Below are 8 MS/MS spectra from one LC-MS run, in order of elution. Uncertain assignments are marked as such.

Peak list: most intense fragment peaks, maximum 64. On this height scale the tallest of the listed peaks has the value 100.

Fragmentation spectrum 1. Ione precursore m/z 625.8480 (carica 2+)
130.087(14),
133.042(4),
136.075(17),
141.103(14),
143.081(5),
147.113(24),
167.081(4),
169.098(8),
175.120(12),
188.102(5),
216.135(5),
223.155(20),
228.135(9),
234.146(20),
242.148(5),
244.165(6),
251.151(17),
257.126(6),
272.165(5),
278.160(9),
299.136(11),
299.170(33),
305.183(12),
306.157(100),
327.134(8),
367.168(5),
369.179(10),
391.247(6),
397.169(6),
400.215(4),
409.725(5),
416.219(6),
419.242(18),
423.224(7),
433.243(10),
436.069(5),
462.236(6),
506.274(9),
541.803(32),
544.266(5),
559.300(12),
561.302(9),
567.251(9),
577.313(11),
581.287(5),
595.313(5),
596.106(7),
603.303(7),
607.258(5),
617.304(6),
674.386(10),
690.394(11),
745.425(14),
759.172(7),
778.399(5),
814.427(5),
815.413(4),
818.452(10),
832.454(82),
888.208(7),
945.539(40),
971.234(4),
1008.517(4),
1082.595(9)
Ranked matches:
  (+26.02)-AAHISALQQASK	probable, 90%
Modified residues: an acetaldehyde adduct on the N-terminus
Explained peaks:
b(3) 306.16
y(8) 832.45
y(9) 945.54
y(10)++ 541.80
y(1) 147.11
y(2) 234.15
internal HI-CO 223.16
b(4) 419.24
internal HI 251.15
y(7) 745.43
a(2) 141.10
y(1)-NH3 130.09
b(6)-H2O 559.30
y(3) 305.18
b(6) 577.31
b(7) 690.39
y(6) 674.39
y(4) 433.24
b(8) 818.45
y(5) 561.30
y(10) 1082.60
a(3) 278.16
b(5) 506.27
b(2) 169.10
a(4) 391.25
internal QQ 257.13
y(4)-NH3 416.22
y(2)-H2O 216.14

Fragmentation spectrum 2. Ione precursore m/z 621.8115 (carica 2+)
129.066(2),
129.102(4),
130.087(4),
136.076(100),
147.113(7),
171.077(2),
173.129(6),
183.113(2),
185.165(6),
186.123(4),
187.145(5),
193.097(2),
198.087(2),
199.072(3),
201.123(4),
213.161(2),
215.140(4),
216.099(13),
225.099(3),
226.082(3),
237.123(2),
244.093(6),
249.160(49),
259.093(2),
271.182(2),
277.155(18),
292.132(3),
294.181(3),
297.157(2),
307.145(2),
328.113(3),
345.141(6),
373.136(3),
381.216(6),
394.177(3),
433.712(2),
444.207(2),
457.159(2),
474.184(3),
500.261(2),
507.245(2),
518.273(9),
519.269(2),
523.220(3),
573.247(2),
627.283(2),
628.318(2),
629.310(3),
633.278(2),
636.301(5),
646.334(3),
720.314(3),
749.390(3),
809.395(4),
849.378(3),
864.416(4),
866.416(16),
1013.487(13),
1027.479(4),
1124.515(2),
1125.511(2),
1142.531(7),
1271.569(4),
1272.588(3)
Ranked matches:
  LTYDIIESC(+57.02)K picked at isotope +1	secure, 99%
Modified residues: carbamidomethylation on C9 | Chemical formula: C54H88N12O19S
Explained peaks:
imm. Y 136.08
y(1) 147.11
a(2) 187.15
y(5) 636.30
y(1)-H2O 129.10
b(2) 215.14
y(1)-NH3 130.09
y(7) 864.42
y(8) 1027.48
y(4) 523.22
y(3) 394.18
y(6) 749.39
y(2) 307.15

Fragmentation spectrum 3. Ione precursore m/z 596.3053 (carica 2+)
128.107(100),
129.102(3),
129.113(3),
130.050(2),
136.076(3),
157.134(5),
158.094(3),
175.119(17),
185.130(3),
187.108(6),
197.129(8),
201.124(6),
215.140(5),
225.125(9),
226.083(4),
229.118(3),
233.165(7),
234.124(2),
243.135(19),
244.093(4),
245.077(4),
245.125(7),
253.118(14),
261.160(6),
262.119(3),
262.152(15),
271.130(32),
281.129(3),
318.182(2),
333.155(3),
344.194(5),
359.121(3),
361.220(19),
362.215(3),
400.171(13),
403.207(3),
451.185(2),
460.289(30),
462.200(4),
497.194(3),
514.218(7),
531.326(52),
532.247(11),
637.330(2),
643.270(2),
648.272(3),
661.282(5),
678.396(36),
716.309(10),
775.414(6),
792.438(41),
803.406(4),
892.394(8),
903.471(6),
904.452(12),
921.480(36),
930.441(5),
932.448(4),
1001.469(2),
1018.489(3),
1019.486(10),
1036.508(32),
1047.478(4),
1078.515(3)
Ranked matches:
  (+42.01)-LDENFAVVSR	probable, 85%
Modified residues: acetylation on the N-terminus | Chemical formula: C52H82N14O18
Explained peaks:
a(1) 128.11
y(5) 531.33
y(7) 792.44
y(8) 921.48
y(6) 678.40
b(2) 271.13
y(9) 1036.51
y(4) 460.29
a(2) 243.14
y(3) 361.22
y(1) 175.12
y(2) 262.15
b(2)-H2O 253.12
b(3) 400.17
y(8)-NH3 904.45
y(9)-NH3 1019.49
b(4) 514.22
y(2)-NH3 245.13
y(8)-H2O 903.47
internal VS 187.11
y(7)-NH3 775.41
y(3)-NH3 344.19
b(5) 661.28
internal ENFA 462.20
internal EN 244.09
internal EN-H2O 226.08
internal DE 245.08
y(1)-NH3 158.09
y(9)-H2O 1018.49
internal DEN 359.12
internal NFA 333.16
internal NF 262.12
imm. R 129.11
b(4)-NH3 497.19
internal NF-CO 234.12
internal FAV 318.18
b(5)-H2O 643.27

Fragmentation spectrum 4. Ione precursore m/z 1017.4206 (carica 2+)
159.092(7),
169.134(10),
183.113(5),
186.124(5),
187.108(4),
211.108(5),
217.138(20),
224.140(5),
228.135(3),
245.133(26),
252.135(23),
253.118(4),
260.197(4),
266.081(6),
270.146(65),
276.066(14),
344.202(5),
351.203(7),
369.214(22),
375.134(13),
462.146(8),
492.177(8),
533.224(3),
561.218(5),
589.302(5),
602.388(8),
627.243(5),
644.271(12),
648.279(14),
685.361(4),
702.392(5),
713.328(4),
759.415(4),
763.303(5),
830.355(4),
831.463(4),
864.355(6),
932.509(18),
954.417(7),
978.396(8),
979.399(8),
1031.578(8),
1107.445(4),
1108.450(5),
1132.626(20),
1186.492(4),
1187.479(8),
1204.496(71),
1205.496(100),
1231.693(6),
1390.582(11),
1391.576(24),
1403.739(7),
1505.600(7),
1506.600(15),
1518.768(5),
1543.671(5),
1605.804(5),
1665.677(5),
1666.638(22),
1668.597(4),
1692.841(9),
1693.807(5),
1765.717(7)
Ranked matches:
  (+42.01)-LNVC(+57.02)DWPENTDRPEC(+57.02)S	favoured, 75%
Explained peaks:
y(10) isotope 1205.50
y(10) 1204.50
b(2) 270.15
b(2)-H2O 252.14
b(3) 369.21
y(5) 648.28
internal VC(+57.02)D 375.13
b(5) 644.27
y(11) 1390.58
y(8) isotope 979.40
internal C(+57.02)DW 462.15
y(8) 978.40
y(4) 492.18
y(12) 1505.60
imm. W 159.09
b(3)-H2O 351.20
y(2) 266.08
y(7) 864.36
internal VC(+57.02)DW 561.22
y(9) isotope 1108.45
b(5)-NH3 627.24
y(6) 763.30
b(6) 830.36
y(9) 1107.45
y(10)-H2O 1186.49
internal PENTDR 713.33
b(2)-NH3 253.12

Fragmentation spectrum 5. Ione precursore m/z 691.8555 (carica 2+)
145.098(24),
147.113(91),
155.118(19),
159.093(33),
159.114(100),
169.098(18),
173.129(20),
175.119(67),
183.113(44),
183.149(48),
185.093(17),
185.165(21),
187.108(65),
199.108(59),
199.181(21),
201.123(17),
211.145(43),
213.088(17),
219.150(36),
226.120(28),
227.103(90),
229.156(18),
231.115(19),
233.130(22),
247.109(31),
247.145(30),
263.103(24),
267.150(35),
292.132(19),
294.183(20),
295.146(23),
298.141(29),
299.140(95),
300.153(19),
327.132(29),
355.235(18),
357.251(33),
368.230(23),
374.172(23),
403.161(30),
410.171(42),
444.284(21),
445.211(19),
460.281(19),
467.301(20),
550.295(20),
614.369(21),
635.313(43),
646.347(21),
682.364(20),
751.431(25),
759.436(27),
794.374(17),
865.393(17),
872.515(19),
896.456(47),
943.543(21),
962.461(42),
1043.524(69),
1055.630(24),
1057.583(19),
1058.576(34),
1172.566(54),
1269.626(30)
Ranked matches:
  IPEFSW(+15.99)YSPIK	favoured, 70%
Explained peaks:
y(1) 147.11
y(8) 1043.52
y(9) 1172.57
a(2) 183.15
y(7) 896.46
y(10)++ 635.31
b(2) 211.15
imm. W 159.09
y(3) 357.25
y(10) 1269.63
internal PEF 374.17
y(4) 444.28

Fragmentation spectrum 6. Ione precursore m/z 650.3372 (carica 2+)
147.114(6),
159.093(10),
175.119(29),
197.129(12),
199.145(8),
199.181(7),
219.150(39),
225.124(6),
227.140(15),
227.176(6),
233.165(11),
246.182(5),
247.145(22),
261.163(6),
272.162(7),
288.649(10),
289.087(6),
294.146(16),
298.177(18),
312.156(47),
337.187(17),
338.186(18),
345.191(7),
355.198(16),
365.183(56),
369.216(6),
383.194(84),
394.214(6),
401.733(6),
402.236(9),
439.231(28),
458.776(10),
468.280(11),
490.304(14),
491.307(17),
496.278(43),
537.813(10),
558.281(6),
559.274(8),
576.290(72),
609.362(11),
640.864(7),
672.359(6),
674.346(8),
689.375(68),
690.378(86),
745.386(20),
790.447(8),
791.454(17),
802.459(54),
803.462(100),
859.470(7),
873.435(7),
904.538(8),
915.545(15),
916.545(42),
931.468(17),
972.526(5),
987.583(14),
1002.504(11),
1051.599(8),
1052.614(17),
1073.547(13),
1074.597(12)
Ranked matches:
  (+42.01)-LAAAWAEEALGR	outside chance, 35%
Explained peaks:
y(1) 175.12
y(7) 745.39
b(3) 298.18
y(8) 931.47
b(2) 227.14
y(10) 1073.55
y(9) 1002.50
imm. W 159.09
a(2) 199.15
y(6) 674.35
b(4) 369.22

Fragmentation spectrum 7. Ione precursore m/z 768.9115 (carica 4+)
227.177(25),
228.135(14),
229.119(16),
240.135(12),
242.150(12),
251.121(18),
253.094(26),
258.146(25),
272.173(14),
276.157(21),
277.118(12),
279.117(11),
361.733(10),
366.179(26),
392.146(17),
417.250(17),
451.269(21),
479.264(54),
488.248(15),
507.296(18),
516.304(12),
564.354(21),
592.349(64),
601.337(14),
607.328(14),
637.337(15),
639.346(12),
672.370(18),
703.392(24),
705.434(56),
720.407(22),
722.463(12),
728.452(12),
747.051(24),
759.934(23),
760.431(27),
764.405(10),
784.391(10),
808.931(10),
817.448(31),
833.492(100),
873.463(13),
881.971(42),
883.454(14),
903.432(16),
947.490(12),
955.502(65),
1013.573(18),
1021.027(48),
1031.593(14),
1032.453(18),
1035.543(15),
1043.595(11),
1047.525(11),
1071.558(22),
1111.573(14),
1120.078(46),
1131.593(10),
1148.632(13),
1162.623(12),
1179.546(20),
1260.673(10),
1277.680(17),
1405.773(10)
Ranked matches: none found

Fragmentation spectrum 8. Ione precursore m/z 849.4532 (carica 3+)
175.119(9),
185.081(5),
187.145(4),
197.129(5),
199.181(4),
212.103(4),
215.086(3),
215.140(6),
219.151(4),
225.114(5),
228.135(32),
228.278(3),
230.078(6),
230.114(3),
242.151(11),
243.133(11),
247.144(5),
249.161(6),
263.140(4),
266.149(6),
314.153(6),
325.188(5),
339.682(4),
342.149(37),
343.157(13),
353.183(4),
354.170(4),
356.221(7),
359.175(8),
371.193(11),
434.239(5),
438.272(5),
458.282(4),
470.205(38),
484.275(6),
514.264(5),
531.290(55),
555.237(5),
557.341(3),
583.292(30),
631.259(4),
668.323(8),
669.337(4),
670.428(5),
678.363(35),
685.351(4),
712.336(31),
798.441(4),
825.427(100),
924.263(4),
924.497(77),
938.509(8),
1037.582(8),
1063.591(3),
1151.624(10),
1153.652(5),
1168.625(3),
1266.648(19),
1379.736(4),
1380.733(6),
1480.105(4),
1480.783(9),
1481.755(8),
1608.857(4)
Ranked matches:
  C(+39.99)VVQLELIQTIDNIVFFPATSR	favoured, 70%
Explained peaks:
b(7) 825.43
y(8) 924.50
y(5) 531.29
b(4) 470.21
b(3) 342.15
y(6) 678.36
internal VQ 228.14
b(6) 712.34
b(5) 583.29
y(11) 1266.65
internal LE 243.13
internal QLE 371.19
internal QL 242.15
y(10) 1151.62
y(1) 175.12
y(13) 1480.78
y(9) 1037.58
b(8) 938.51
internal LEL 356.22
y(5)++ 266.15
internal QLEL 484.28
internal DN 230.08
a(3) 314.15
internal TI 215.14
y(12) isotope 1380.73
internal VF 247.14
internal TI-H2O 197.13
y(5)-NH3 514.26
y(4) 434.24
internal TI-CO 187.15
y(6)++ 339.68
y(12) 1379.74
internal QLE-H2O 353.18
y(14) 1608.86
internal VF-CO 219.15
internal QT-H2O 212.10
internal QT 230.11
a(2) 215.09

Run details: Derived from Bombyx mori. Sample conditions: material: whole animal; time: pupa, day 3 post-pupation; stage: pupa. The sample was digested using trypsin. MS/MS on Orbitrap Exploris 480, fragmentation by HCD.